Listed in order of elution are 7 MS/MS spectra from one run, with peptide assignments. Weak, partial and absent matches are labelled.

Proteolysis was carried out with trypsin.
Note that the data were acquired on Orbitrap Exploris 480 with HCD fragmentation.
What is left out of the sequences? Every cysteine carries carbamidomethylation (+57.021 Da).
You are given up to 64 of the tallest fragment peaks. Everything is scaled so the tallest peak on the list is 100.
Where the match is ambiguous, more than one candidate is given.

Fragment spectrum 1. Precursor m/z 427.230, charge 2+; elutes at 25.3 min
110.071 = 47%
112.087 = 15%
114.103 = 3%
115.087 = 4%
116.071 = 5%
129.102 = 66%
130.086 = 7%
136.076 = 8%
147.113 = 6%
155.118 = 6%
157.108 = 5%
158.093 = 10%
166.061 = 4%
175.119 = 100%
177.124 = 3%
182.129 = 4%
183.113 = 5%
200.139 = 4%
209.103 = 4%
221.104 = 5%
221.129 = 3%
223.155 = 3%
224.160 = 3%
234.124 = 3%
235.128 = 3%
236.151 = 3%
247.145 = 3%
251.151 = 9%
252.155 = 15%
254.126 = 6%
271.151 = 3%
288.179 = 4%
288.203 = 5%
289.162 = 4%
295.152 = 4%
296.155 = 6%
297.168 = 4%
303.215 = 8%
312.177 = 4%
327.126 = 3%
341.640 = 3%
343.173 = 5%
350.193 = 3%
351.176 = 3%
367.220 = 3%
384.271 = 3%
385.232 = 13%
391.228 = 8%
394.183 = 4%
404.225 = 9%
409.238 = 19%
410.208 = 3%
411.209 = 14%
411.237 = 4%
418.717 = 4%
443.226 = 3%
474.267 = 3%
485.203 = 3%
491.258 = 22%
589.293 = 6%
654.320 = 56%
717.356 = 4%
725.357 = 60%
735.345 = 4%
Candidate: KAYSGTAR
Estimated confidence: very likely, 95%
PTMs: none | Calculated monoisotopic mass: 852.4454 Da | Bonds covered: 5 of 7
Annotated peaks: immonium R-NH3 112.087; immonium Y 136.076; y1-H2O 157.108; y1-NH3 158.093; y1 175.119; b2-H2O 182.129; b2-NH3 183.113; b2 200.139; y4 404.225; p-NH3(2+) 418.717; y5 491.258; y6 654.320; y7 725.357

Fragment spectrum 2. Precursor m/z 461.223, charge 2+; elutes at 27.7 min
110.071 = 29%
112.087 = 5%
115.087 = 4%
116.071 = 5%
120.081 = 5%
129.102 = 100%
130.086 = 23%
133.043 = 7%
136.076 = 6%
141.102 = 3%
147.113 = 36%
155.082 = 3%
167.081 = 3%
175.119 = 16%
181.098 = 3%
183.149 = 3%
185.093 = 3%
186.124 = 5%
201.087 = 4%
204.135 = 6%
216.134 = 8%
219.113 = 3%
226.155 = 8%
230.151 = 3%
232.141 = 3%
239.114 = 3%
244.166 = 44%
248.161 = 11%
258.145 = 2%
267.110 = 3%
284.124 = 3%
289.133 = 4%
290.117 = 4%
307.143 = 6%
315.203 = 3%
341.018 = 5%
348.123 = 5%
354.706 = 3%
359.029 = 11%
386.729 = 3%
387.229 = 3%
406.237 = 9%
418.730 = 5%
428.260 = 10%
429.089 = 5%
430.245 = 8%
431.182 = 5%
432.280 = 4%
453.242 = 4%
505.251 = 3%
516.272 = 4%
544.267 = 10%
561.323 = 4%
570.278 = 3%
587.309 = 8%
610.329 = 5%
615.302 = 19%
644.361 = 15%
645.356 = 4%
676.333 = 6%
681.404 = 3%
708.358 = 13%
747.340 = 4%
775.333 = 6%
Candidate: RCNLACK
Estimated confidence: toss-up, 45%
Alternatives: other (toss-up, 55%)
Annotated peaks: immonium R-NH3 112.087; y1-H2O 129.102; y1-NH3 130.086; immonium C(cam) 133.043; y1 147.113; y2-H2O 289.133; y2-NH3 290.117; y2 307.143; b3 431.182; a4 516.272; b4 544.267; a5 587.309; b5 615.302; a6 747.340; b6 775.333

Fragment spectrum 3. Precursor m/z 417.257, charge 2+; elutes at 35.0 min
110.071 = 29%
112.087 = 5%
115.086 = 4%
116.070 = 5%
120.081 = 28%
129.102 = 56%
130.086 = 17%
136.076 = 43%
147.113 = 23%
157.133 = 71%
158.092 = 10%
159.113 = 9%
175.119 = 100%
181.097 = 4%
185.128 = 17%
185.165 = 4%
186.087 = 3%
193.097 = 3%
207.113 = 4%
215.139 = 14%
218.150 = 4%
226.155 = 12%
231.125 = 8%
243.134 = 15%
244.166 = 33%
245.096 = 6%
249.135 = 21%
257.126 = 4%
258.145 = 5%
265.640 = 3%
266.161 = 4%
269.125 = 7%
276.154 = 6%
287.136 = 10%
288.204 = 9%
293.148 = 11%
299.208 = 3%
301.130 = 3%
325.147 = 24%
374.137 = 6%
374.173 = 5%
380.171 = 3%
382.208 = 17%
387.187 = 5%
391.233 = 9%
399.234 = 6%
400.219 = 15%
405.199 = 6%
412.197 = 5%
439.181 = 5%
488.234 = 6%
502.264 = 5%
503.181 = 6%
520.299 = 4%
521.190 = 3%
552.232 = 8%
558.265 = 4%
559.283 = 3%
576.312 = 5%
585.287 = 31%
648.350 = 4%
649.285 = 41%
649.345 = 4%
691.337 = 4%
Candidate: no peptide assigned

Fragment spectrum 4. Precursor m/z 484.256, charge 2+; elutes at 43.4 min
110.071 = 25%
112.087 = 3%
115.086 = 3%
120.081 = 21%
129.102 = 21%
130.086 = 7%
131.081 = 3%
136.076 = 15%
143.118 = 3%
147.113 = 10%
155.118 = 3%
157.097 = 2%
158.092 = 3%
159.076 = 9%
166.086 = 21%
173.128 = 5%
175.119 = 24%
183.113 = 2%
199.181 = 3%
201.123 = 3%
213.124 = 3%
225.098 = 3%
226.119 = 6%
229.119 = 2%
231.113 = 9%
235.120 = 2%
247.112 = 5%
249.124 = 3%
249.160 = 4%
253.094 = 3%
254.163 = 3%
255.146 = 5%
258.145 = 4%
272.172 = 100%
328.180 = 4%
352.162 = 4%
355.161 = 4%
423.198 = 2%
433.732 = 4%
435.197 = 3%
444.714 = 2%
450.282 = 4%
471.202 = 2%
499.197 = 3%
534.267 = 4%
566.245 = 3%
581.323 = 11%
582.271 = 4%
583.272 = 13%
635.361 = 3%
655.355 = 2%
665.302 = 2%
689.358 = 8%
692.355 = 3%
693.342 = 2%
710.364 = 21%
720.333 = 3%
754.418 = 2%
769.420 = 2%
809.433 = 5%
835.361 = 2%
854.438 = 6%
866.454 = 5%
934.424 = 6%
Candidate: no peptide assigned

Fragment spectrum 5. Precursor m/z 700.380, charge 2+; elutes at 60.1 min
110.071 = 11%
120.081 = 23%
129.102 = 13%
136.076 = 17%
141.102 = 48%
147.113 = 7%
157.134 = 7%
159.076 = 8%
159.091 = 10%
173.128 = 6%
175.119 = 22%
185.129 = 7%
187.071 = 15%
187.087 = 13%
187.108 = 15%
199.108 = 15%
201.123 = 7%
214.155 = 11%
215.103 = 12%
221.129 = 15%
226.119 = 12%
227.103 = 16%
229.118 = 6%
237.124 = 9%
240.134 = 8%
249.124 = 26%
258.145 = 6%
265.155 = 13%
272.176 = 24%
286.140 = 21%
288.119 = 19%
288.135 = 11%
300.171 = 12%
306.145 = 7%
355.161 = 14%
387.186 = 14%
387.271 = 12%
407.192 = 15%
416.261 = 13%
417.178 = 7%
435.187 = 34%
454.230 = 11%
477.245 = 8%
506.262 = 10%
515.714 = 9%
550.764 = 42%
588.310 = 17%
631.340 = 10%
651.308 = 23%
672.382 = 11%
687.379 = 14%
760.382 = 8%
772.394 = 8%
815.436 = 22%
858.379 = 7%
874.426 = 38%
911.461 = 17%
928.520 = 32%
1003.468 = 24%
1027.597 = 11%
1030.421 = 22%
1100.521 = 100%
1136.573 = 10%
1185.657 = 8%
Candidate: no reliable match
Part of the spectrum fits: LWPENEEDVLR, 2+, precursor 700.35. Ions: y1 175.119; b2 300.171; y3 387.271; y5 631.340; y6 760.382; y7 874.426; y8 1003.468; y9 1100.521

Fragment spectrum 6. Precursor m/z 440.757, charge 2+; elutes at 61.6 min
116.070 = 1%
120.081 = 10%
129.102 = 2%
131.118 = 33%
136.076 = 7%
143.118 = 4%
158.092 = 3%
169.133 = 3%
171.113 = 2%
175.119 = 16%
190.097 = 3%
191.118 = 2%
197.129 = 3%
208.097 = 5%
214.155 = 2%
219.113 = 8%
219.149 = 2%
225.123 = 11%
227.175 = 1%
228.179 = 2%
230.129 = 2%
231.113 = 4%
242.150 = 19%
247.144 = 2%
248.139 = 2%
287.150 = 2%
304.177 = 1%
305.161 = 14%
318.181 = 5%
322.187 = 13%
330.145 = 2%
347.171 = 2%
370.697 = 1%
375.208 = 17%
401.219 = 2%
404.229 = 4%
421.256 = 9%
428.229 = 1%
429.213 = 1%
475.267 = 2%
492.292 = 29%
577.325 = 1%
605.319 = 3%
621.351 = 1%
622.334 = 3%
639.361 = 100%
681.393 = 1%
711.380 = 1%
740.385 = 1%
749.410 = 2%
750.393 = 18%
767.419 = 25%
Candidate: IQFAVFR
Estimated confidence: near certain, 99%
PTMs: none | Calculated monoisotopic mass: 879.4967 Da | Bonds covered: 6 of 6
Annotated peaks: immonium F 120.081; internal-AV-CO 143.118; y1-NH3 158.092; internal-AV 171.113; y1 175.119; internal-FA-CO 191.118; a2 214.155; internal-FA 219.113; internal-VF-CO 219.149; b2-NH3 225.123; b2 242.150; internal-VF 247.144; y2-H2O 304.177; y2-NH3 305.161; internal-FAV 318.181; y2 322.187; internal-QFA 347.171; y3-NH3 404.229; y3 421.256; y4-NH3 475.267; y4 492.292; y5-NH3 622.334; y5 639.361; y6-NH3 750.393; y6 767.419

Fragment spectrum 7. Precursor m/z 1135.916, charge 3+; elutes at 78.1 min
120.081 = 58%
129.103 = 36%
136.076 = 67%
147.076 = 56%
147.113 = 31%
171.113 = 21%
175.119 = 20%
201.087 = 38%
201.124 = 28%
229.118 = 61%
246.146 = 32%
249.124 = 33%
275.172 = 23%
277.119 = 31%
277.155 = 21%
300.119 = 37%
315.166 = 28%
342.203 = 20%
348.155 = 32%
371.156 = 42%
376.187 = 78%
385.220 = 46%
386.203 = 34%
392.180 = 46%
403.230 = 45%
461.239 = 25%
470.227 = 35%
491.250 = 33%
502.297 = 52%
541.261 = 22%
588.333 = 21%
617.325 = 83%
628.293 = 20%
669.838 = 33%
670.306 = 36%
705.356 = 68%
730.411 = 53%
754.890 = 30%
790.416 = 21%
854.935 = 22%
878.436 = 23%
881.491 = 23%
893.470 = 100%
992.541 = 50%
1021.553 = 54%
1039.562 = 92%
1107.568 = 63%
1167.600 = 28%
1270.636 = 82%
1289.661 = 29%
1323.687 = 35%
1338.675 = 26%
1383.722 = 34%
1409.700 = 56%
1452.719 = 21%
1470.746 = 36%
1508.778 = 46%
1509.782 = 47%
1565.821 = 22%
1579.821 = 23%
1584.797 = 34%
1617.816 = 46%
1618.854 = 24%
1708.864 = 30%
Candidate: no peptide assigned